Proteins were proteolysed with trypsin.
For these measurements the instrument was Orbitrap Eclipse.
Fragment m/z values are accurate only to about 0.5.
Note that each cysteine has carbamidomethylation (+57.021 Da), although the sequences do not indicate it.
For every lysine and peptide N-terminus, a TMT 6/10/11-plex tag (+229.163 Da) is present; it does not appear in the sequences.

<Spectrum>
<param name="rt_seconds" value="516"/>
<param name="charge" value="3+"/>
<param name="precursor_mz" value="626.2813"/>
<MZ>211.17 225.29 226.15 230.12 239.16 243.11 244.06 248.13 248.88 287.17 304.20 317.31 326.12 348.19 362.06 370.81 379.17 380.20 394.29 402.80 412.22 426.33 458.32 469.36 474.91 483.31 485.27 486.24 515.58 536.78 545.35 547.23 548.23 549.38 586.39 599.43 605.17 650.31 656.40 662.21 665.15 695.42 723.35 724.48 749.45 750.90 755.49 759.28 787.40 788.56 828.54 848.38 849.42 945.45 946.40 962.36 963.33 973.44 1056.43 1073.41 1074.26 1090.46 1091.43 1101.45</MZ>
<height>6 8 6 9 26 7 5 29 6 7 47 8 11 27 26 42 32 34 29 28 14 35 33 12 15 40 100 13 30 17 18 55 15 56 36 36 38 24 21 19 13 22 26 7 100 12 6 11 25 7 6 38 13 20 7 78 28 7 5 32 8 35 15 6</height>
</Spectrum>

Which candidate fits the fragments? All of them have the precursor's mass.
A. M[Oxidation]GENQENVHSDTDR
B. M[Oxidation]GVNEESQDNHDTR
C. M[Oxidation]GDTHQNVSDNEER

C: M[Oxidation]GDTHQNVSDNEER. How many b and y ions match? 2 for A, 4 for B and 16 for C.

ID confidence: high
Ions assigned: 749.45 = y_6, 962.36 = y_8, 549.38 = b_3, 547.23 = y_4, 304.20 = y_2, 848.38 = y_7, 599.43 = b_9-H2O^2, 1090.46 = y_9, 458.32 = b_6^2, 515.58 = b_7^2, 394.29 = b_5^2, 963.33 = y_8 isotope, 787.40 = b_5, 650.31 = b_4, 662.21 = y_5, 536.78 = y_9-H2O^2, 548.23 = y_4 isotope, 1091.43 = y_9 isotope, 665.15 = y_11^2, 849.42 = y_7 isotope, 750.90 = y_13^2, 788.56 = b_5 isotope, 287.17 = y_2-NH3